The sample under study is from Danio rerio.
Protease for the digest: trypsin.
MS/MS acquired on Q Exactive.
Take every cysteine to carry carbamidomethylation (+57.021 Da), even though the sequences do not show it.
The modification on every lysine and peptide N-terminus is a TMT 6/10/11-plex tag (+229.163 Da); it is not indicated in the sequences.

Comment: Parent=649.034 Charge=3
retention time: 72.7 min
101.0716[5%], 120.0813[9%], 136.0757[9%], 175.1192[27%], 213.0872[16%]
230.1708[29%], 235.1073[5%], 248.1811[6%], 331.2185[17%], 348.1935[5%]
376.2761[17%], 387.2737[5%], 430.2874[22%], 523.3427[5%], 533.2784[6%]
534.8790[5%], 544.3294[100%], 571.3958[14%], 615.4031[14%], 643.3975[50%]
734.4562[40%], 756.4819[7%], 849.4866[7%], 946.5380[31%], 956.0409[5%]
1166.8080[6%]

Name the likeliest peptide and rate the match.
TVNVLQDPDYALIVR (0.99)

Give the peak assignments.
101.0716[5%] [immonium Q], 120.0813[9%] [?], 136.0757[9%] [immonium Y], 175.1192[27%] [y1], 213.0872[16%] [internal DP]
230.1708[29%] [tag ion], 235.1073[5%] [internal YA], 248.1811[6%] [?], 331.2185[17%] [b1], 348.1935[5%] [internal YAL]
376.2761[17%] [?], 387.2737[5%] [y3], 430.2874[22%] [b2], 523.3427[5%] [?], 533.2784[6%] [?]
534.8790[5%] [?], 544.3294[100%] [b3], 571.3958[14%] [y5], 615.4031[14%] [a4], 643.3975[50%] [b4]
734.4562[40%] [y6], 756.4819[7%] [b5], 849.4866[7%] [y7], 946.5380[31%] [y8], 956.0409[5%] [?]
1166.8080[6%] [?]